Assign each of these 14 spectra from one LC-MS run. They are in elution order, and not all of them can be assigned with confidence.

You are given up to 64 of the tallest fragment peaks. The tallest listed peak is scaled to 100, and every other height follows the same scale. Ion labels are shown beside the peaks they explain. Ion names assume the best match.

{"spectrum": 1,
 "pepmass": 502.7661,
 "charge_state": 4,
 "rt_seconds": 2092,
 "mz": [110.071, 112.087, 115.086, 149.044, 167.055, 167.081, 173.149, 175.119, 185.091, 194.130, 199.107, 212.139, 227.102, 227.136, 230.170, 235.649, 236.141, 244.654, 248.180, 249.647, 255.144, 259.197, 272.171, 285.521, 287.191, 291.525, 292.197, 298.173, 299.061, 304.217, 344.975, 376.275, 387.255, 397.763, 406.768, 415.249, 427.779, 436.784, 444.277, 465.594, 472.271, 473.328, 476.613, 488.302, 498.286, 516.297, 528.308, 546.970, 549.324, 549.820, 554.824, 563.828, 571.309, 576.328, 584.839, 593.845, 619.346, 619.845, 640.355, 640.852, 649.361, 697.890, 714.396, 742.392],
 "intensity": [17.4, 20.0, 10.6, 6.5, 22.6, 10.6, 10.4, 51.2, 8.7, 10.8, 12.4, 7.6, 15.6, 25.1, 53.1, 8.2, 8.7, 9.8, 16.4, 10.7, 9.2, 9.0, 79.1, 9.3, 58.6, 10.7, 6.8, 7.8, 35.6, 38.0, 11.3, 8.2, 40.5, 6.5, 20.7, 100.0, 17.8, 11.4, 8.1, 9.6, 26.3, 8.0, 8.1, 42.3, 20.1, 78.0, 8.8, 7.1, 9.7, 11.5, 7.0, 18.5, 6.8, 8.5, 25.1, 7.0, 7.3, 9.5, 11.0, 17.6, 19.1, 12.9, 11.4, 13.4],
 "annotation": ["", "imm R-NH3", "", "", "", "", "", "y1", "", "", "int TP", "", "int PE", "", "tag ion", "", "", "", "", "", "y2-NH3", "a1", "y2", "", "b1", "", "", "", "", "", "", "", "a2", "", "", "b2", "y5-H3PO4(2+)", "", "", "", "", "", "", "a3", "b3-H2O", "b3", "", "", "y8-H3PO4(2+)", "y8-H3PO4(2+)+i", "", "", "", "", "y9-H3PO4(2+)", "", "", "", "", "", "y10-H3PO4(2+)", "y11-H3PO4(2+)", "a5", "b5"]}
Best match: [TMT6plex]-GQTPEAGADK[TMT6plex]RS[Phospho]PR, probability 0.99

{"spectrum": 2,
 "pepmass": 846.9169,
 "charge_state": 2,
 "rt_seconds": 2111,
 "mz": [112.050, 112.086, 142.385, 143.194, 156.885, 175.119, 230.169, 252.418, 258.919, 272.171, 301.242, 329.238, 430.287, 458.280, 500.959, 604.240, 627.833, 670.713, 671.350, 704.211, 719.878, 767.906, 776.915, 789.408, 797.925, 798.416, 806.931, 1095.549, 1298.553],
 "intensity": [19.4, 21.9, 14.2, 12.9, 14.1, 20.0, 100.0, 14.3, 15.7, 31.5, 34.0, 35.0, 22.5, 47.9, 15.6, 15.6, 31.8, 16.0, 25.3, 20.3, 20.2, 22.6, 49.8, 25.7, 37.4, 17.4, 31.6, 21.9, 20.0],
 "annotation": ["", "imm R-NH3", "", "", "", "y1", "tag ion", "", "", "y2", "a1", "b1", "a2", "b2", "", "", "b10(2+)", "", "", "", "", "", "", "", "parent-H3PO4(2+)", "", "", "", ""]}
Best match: [TMT6plex]-VEPSSQSPGRS[Phospho]PR, probability 0.75; else [TMT6plex]-VEPSSQS[Phospho]PGRSPR, probability 0.10

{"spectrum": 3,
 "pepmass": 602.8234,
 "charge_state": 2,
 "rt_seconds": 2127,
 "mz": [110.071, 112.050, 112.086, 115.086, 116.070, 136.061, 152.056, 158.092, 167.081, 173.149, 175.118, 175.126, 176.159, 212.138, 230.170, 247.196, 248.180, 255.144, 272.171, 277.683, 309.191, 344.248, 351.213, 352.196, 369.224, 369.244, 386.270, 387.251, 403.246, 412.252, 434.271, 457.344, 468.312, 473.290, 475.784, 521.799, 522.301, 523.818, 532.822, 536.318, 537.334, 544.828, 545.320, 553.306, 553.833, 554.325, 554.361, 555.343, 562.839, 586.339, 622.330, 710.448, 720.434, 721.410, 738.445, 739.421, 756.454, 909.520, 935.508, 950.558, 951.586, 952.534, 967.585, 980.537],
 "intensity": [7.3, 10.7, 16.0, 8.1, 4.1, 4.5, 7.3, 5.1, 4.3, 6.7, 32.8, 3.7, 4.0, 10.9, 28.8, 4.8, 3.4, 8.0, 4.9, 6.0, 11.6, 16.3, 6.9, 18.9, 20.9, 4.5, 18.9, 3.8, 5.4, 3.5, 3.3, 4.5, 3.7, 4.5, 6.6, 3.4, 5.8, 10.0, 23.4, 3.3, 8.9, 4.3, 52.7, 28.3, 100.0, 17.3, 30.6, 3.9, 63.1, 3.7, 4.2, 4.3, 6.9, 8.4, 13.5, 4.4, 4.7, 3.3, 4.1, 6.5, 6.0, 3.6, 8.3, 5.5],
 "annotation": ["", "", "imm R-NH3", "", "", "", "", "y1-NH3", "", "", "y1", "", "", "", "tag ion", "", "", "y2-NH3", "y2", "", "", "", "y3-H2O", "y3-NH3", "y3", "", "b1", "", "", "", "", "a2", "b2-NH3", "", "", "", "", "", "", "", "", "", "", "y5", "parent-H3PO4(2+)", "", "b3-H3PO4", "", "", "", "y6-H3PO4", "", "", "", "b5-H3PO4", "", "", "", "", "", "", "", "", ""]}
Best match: [TMT6plex]-RVS[Phospho]PSPPR, probability 0.95

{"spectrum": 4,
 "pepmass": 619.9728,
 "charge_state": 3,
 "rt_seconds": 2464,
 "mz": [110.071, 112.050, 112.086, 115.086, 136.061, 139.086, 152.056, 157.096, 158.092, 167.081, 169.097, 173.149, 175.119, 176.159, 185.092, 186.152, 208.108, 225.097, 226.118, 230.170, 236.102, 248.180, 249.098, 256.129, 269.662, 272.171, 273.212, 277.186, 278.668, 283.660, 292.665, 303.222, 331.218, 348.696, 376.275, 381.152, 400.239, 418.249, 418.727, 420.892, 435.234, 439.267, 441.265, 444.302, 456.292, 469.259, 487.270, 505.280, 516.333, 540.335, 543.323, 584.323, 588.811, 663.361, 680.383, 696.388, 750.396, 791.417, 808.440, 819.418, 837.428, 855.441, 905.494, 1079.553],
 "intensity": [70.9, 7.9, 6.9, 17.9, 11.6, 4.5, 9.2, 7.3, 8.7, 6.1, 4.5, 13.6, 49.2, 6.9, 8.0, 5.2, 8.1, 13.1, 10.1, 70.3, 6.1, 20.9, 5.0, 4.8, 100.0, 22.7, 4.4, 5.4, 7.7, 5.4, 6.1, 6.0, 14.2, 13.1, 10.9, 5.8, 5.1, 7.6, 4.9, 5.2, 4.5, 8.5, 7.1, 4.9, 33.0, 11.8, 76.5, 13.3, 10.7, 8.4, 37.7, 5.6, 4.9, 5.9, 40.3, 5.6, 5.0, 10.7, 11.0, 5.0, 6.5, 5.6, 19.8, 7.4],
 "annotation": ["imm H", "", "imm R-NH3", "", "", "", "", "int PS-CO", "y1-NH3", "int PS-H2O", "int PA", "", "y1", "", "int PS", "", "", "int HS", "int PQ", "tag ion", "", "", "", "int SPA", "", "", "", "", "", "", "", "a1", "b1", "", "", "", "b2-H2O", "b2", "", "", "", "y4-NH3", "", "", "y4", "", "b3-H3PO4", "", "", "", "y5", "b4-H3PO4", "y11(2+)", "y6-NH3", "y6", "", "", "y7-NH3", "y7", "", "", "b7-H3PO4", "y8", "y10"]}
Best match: [TMT6plex]-TSS[Phospho]PPSSPQHSPALR, probability 0.85; else [TMT6plex]-TSSPPSS[Phospho]PQHSPALR, probability 0.05

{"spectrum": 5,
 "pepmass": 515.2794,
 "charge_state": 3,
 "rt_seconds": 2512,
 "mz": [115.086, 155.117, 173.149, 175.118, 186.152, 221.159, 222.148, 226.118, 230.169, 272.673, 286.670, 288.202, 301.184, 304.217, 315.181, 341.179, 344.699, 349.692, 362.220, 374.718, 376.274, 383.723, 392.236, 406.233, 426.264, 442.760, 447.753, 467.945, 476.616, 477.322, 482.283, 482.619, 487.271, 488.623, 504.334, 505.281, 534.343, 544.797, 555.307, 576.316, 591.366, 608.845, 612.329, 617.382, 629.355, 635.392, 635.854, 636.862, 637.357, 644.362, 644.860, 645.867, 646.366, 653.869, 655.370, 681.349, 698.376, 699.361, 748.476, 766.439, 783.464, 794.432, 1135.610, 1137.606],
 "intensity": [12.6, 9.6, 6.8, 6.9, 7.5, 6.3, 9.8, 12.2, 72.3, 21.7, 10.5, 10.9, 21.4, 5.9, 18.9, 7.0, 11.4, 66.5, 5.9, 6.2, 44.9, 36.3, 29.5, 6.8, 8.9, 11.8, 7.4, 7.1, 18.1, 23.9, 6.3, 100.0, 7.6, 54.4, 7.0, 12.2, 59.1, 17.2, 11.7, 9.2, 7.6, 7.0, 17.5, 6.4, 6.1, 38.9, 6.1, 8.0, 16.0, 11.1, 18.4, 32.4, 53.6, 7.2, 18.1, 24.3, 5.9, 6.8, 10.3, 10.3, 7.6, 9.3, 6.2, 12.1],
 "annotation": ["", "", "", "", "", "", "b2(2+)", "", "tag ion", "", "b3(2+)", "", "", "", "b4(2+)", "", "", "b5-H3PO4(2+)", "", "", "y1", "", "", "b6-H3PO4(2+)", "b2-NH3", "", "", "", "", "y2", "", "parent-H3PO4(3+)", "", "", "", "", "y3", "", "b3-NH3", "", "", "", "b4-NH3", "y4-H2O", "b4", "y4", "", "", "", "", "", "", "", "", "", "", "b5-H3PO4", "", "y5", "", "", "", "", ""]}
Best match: [TMT6plex]-GREGS[Phospho]LTGTK[TMT6plex], probability 0.99

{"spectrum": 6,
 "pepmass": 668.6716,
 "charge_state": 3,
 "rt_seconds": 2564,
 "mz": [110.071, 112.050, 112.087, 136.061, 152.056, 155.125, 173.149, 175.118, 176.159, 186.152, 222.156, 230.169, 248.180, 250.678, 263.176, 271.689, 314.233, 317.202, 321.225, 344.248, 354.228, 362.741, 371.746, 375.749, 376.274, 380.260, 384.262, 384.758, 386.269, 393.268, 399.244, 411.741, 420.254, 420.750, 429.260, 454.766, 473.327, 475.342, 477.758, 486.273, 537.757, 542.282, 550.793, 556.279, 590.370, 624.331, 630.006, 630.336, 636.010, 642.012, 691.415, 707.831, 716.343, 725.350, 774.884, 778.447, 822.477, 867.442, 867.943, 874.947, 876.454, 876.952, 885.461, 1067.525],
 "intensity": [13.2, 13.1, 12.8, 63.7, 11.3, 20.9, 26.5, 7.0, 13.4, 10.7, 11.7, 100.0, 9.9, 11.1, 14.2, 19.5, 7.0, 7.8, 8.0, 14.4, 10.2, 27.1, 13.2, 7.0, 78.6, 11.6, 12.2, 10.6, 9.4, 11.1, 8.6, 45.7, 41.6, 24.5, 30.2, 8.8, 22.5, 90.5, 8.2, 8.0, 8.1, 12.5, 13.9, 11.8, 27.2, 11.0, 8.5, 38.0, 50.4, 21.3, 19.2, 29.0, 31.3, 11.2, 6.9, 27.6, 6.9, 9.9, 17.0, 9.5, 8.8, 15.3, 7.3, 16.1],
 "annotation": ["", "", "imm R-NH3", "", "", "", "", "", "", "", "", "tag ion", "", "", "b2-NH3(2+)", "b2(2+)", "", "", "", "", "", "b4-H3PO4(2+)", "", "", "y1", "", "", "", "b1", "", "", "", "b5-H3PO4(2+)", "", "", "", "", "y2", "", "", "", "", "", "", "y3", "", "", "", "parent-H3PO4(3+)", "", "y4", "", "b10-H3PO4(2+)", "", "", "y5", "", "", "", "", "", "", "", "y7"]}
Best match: [TMT6plex]-RRLS[Phospho]DC[Carbamidomethyl]ESTDVK[TMT6plex], probability 0.90; else [TMT6plex]-RRLSDC[Carbamidomethyl]ES[Phospho]TDVK[TMT6plex], probability 0.05

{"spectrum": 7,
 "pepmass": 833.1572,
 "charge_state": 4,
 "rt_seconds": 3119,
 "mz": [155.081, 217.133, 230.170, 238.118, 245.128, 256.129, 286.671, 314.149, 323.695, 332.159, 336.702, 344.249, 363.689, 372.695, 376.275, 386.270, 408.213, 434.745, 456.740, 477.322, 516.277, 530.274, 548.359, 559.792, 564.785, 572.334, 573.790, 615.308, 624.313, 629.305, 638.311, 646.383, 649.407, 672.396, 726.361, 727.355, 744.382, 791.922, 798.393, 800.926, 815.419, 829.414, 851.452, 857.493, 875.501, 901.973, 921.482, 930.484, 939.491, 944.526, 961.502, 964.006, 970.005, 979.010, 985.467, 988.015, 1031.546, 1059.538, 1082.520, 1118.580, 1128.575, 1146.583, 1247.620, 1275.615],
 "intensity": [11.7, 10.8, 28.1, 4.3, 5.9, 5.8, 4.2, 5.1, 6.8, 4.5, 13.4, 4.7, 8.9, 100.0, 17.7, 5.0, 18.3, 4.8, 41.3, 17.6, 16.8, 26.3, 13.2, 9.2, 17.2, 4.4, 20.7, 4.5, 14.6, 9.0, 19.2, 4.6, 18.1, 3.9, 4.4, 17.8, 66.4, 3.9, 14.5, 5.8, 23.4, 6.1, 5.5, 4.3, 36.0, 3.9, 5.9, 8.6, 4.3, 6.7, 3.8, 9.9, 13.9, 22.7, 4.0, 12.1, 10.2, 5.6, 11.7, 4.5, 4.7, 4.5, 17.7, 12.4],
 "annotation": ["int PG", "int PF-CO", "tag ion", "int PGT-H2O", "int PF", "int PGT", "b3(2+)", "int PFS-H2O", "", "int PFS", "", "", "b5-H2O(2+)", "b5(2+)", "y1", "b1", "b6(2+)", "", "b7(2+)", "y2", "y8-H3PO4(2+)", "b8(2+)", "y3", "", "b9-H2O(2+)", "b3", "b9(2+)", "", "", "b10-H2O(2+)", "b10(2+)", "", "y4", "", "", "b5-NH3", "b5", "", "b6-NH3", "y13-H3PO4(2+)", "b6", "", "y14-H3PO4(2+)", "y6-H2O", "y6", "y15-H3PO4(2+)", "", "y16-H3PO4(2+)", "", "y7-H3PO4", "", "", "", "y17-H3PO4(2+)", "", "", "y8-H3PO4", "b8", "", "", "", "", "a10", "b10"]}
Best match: [TMT6plex]-RGEGDAPFSEPGTTSTQRPSS[Phospho]PETATK[TMT6plex], probability 0.90; else [TMT6plex]-RGEGDAPFSEPGTTSTQRPS[Phospho]SPETATK[TMT6plex], probability 0.05

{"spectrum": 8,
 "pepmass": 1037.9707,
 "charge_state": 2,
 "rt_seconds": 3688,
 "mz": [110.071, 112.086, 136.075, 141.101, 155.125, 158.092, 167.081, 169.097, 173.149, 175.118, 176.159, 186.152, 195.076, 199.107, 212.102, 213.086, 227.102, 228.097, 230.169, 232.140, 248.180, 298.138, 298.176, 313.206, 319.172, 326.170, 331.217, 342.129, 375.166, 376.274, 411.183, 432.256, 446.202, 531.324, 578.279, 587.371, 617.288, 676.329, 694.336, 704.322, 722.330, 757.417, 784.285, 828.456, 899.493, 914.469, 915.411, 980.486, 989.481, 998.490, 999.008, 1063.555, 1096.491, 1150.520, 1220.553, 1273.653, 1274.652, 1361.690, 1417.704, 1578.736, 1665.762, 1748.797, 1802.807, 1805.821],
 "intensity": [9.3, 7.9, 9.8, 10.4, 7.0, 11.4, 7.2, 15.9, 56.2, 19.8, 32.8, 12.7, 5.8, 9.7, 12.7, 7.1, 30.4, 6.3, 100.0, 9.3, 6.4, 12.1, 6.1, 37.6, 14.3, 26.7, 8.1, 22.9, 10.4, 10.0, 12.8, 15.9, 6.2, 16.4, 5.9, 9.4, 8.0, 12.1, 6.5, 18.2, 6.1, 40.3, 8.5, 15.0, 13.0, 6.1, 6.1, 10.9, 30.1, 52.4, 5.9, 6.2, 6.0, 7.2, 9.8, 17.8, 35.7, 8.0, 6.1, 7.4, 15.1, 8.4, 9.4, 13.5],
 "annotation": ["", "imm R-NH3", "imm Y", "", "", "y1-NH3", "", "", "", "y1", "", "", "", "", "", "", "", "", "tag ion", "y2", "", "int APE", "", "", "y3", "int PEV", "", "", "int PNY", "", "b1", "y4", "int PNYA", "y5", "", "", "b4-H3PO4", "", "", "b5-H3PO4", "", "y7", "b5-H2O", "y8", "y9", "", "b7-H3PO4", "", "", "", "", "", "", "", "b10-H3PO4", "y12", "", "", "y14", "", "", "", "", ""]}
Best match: [TMT6plex]-T[Phospho]SC[Carbamidomethyl]GSPNYAAPEVISGR, probability 0.80; else [TMT6plex]-TS[Phospho]C[Carbamidomethyl]GSPNYAAPEVISGR, probability 0.10

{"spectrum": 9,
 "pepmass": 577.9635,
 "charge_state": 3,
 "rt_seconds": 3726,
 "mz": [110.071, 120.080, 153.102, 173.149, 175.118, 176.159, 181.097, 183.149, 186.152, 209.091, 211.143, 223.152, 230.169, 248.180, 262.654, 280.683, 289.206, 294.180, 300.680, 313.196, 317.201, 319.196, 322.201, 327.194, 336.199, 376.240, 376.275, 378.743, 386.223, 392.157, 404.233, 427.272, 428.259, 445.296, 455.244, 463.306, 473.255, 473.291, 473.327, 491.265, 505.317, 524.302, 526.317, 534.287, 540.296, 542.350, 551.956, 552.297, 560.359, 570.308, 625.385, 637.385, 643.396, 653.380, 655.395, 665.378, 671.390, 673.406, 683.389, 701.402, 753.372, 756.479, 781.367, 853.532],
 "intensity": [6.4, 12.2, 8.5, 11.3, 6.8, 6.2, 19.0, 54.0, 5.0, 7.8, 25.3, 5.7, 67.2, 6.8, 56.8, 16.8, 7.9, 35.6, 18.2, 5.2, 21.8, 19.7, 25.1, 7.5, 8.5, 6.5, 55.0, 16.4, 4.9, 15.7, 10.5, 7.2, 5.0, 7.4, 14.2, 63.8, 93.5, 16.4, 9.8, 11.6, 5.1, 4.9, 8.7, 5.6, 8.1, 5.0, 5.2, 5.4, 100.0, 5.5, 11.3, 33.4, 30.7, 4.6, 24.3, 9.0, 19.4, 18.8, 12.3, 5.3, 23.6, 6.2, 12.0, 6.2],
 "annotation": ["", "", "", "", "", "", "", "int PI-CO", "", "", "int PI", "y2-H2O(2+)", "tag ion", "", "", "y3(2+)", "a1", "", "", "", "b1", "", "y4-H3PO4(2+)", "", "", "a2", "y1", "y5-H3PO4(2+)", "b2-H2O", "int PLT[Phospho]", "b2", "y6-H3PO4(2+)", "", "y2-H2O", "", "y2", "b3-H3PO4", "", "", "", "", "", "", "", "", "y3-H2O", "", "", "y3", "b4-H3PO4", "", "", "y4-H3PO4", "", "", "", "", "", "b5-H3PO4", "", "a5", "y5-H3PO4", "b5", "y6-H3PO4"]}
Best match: [TMT6plex]-SSS[Phospho]PIPLT[Phospho]PSK[TMT6plex], probability 0.98

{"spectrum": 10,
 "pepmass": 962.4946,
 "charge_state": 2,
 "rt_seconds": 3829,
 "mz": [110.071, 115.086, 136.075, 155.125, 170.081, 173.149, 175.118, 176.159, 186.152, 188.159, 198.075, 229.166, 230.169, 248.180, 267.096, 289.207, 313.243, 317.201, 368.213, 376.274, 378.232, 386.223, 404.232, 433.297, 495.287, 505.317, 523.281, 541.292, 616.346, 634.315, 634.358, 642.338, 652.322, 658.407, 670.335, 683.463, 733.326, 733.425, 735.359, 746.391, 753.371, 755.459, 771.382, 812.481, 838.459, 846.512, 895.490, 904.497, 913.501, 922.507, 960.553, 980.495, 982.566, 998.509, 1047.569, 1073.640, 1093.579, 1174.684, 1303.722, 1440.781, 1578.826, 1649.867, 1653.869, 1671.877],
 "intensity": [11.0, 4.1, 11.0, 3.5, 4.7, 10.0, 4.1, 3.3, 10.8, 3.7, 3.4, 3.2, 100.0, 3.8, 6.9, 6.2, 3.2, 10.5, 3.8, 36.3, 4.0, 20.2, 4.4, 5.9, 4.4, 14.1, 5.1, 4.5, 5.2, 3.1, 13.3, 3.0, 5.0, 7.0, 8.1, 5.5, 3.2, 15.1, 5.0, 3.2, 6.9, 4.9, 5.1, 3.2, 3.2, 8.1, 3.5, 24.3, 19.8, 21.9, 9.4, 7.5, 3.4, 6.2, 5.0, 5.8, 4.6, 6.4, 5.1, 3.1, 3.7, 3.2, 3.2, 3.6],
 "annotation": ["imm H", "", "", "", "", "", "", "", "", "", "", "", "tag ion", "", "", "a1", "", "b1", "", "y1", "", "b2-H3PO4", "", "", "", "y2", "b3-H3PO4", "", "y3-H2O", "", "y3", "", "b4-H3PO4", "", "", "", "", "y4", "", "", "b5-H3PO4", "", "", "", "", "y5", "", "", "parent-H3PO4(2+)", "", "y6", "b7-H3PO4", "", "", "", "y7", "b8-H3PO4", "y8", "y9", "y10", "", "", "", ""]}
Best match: [TMT6plex]-SS[Phospho]HETLNIVEEK[TMT6plex], probability 0.70; else [TMT6plex]-SSHET[Phospho]LNIVEEK[TMT6plex], probability 0.30

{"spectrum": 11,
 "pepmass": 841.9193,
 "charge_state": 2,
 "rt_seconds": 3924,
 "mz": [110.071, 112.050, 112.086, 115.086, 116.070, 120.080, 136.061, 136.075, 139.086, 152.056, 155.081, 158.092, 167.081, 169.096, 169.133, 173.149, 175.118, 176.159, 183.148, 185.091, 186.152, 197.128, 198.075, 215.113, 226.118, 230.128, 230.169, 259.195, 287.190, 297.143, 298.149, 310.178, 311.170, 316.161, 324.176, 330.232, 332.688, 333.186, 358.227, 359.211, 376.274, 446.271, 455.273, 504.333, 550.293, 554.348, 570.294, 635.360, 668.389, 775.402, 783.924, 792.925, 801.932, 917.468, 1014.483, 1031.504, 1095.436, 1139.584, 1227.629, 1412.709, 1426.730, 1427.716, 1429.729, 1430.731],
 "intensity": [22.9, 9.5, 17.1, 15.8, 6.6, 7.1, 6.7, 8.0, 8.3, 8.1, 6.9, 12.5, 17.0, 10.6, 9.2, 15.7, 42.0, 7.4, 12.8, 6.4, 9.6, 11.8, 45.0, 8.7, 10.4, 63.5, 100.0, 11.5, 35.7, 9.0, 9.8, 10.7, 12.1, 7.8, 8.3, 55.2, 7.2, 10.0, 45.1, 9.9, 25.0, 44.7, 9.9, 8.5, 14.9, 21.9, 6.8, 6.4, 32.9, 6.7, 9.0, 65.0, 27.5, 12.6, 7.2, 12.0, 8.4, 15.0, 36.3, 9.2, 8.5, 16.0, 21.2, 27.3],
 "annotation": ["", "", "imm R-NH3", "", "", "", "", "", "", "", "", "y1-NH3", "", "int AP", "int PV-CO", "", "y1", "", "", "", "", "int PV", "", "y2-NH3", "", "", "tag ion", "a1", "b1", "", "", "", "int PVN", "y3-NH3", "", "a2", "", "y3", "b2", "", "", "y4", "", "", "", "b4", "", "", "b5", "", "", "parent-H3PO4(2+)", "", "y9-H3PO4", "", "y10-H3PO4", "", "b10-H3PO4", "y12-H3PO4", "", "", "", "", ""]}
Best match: [TMT6plex]-GAPVNIS[Phospho]SSDLTGR, probability 0.45; else [TMT6plex]-GAPVNISS[Phospho]SDLTGR, probability 0.30; else [TMT6plex]-GAPVNISSS[Phospho]DLTGR, probability 0.20

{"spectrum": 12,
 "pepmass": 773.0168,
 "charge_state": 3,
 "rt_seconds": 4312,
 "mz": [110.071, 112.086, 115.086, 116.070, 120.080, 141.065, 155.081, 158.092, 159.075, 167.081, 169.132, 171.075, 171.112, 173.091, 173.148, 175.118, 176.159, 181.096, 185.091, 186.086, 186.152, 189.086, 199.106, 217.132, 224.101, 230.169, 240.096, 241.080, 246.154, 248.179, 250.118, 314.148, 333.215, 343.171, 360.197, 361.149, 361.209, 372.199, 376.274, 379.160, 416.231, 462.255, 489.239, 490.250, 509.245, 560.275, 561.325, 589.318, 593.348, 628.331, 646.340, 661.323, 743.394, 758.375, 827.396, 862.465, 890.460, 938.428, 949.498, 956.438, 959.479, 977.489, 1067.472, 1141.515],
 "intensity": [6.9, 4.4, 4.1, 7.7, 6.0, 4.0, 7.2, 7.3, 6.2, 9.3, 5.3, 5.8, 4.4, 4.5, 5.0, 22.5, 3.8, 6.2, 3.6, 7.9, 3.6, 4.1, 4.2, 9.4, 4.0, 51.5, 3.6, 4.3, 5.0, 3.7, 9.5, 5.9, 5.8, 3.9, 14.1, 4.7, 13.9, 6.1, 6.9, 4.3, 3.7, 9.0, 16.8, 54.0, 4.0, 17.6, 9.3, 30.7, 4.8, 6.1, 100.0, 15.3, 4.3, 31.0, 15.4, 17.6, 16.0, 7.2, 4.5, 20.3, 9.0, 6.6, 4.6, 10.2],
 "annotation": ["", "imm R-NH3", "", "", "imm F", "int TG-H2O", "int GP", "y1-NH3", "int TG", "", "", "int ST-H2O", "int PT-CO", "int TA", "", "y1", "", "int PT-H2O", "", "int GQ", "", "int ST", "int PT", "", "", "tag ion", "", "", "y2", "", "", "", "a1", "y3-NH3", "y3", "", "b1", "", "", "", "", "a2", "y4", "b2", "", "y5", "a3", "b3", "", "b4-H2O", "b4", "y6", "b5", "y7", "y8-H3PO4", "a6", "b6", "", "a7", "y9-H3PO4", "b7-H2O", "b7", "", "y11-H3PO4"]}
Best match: [TMT6plex]-MEVGPFSTGQES[Phospho]PTAENAR, probability 0.99

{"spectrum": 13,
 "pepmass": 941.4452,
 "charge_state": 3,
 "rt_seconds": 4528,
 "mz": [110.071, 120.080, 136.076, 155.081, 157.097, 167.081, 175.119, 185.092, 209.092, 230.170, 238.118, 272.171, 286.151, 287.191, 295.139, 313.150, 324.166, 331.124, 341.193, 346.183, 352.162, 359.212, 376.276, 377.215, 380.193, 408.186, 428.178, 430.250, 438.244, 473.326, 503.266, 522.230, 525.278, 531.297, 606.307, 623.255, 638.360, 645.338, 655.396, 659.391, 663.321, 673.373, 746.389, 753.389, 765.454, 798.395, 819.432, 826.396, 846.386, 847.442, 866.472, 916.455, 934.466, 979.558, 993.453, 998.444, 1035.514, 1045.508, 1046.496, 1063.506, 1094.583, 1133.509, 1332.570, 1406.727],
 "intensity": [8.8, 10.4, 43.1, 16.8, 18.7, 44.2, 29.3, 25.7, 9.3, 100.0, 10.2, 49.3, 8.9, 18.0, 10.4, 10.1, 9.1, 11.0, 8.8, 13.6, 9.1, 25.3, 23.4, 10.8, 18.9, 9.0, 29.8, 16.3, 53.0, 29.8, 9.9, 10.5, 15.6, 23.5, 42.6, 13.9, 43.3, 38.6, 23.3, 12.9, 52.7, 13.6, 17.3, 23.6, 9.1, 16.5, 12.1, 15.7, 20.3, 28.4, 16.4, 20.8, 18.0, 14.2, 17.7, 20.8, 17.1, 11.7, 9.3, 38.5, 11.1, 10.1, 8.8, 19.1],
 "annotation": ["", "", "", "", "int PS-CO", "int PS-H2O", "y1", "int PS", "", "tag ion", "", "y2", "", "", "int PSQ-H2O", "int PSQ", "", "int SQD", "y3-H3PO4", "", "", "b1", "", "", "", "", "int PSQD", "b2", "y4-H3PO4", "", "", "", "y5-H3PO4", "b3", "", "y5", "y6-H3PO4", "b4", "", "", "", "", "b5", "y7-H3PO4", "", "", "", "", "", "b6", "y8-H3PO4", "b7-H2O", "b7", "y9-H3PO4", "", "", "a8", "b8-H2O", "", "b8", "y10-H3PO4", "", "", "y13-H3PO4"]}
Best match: [TMT6plex]-EATNTTSEPSAPSQDLLDLSPS[Phospho]PR, probability 0.99

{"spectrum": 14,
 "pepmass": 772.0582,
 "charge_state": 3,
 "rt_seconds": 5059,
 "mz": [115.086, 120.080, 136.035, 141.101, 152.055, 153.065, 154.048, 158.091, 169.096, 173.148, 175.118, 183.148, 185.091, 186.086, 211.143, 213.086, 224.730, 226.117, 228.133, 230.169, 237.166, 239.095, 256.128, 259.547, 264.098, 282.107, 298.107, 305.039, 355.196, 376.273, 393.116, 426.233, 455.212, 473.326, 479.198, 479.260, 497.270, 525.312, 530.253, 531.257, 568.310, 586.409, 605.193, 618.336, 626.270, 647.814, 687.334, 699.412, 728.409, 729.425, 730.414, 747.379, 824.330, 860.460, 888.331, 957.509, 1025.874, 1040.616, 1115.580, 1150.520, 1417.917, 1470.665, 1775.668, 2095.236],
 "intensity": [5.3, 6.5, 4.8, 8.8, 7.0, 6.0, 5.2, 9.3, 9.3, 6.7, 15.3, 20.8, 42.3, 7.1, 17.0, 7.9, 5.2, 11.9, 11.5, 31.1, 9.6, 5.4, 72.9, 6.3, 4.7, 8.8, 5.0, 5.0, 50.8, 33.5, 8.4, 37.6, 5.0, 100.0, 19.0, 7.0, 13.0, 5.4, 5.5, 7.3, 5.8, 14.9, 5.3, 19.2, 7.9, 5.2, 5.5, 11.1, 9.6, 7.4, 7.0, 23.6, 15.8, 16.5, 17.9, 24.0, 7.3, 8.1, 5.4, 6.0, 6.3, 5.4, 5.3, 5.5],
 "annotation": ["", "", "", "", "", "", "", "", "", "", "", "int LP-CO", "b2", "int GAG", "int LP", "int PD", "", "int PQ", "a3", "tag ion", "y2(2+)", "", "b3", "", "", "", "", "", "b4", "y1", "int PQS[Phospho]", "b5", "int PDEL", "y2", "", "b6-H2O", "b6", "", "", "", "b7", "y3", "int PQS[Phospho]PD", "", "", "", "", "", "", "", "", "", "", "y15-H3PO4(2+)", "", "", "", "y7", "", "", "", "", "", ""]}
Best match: [Acetyl]-AAAVAAAGAGEPQS[Phospho]PDELLPK[TMT6plex], probability 0.99

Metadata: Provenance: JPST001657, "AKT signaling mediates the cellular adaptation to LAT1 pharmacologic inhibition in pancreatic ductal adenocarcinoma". Sample species: Homo sapiens. Digestion was done with trypsin. These spectra were measured on Q Exactive.